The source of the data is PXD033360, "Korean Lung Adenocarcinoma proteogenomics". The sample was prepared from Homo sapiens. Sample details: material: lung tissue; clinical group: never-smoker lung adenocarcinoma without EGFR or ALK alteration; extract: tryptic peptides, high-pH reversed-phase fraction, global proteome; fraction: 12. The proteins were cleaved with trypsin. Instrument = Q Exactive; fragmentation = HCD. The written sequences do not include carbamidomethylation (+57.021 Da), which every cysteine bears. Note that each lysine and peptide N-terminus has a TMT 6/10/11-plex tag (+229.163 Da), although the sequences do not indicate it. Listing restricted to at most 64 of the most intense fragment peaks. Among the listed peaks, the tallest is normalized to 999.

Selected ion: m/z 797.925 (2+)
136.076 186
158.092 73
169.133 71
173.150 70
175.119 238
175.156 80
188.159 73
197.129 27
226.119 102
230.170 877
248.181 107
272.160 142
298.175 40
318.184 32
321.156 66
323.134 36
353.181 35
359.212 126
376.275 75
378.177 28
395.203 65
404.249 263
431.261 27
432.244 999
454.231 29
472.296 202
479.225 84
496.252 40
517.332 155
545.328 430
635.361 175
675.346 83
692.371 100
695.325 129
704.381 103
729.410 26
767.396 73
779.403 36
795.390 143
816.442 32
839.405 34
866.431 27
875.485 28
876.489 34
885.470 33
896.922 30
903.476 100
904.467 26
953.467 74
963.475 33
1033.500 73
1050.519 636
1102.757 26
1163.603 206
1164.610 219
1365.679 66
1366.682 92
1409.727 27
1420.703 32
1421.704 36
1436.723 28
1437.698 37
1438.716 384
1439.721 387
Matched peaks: 136.08 [imm. Y]; 158.09 [y1-NH3]; 169.13 [int(PV-CO)]; 175.12 [y1]; 197.13 [int(PV)]; 230.17 [tag ion]; 298.18 [int(LPS)]; 321.16 [y2-NH3]; 378.18 [y3-NH3]; 395.20 [y3]; 404.25 [a1]; 432.24 [b1]; 479.23 [y4-NH3]; 496.25 [y4]; 517.33 [a2]; 545.33 [b2]; 675.35 [y6-NH3]; 692.37 [y6]; 729.41 [b4]; 779.40 [y7]; 816.44 [b5]; 866.43 [y8]; 875.49 [a6]; 885.47 [b6-H2O]; 903.48 [b6]; 953.47 [y9]; 1033.50 [y10-NH3]; 1050.52 [y10]; 1163.60 [y11]; 1164.61 [y11 13C]
Call: W(ox)LPSSSPVTGYR [90%]
Elemental formula: C70[13C]4H112N17[15N]O21 | Monoisotopic mass: 1593.8354 Da | Cleavages seen: 9 of 11 | Protein: Fibronectin (FN1, P02751) | Position in protein: 1653-1664 | Protein's organism: Homo sapiens | Precursor neutral mass: 1593.835 Da | Stretches of unproven order: P7-V8, G10-Y11